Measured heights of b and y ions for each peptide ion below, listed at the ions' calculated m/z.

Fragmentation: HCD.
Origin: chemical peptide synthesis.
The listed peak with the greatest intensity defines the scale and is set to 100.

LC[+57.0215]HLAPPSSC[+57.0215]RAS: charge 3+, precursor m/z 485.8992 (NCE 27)
106.05[1] y1
262.64[1] b4²⁺
274.12[3] b2
290.63[3] y5²⁺
298.15[7] b5²⁺
333.19[5] y3
346.68[40] b6²⁺
382.67[18] y7²⁺
395.21[8] b7²⁺
411.18[22] b3
431.20[100] y8²⁺
438.72[2] b8²⁺
493.22[11] y4
524.26[19] b4
580.25[36] y5
591.79[1] y11²⁺
595.30[79] b5
667.28[52] y6
671.80[2] y12²⁺
692.35[11] b6
764.34[68] y7
861.39[11] y8
932.43[1] y9

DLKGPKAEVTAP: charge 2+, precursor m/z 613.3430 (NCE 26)
116.07[67] y1
187.11[29] y2
229.12[10] b2
288.16[3] y3
357.21[4] b3
387.22[1] y4
414.23[3] b4
420.23[1] b8²⁺
469.77[5] b9²⁺
499.29[5] y10²⁺
511.29[9] b5
520.29[14] b10²⁺
555.81[100] b11²⁺
639.38[2] b6
710.42[3] b7
812.45[2] y8
839.46[4] b8
869.47[5] y9
938.53[13] b9
1039.58[23] b10
1110.62[56] b11

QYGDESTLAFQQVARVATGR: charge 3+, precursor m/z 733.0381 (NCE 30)
175.12[4] y1
292.13[8] b2
333.19[3] y3
349.15[3] b3
365.72[3] y7²⁺
479.28[6] y9²⁺
543.31[12] y10²⁺
616.85[37] y11²⁺
652.37[86] y12²⁺
708.91[52] y13²⁺
759.43[59] y14²⁺
802.95[87] y15²⁺
867.47[44] y16²⁺
924.98[14] y17²⁺
953.49[100] y18²⁺
1035.02[16] y19²⁺

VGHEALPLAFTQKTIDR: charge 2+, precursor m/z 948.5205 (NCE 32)
175.12[10] y1
290.15[1] y2
294.16[23] b3
403.23[1] y3
423.20[16] b4
494.24[49] b5
504.28[4] y4
607.32[54] b6
632.37[2] y5
645.36[2] y11²⁺
704.37[2] b7
737.42[1] y13²⁺
760.43[2] y6
801.95[1] y14²⁺
817.46[2] b8
861.46[5] b16²⁺
861.48[5] y7
870.48[6] y15²⁺
888.49[2] b9
898.99[2] y16²⁺
1008.55[8] y8
1035.56[1] b10
1079.58[8] y9
1192.67[4] y10
1289.72[100] y11
1402.81[12] y12
1473.84[11] y13
1602.89[4] y14
1721.92[1] b16

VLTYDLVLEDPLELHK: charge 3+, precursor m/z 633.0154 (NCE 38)
147.11[32] y1
213.16[52] b2
284.17[51] y2
314.21[8] b3
368.72[17] y6²⁺
397.26[28] y3
526.30[21] y4
592.30[11] b5
639.38[13] y5
705.38[9] b6
736.44[100] y6
851.46[19] y7
980.50[23] y8
1093.59[39] y9
1192.66[17] y10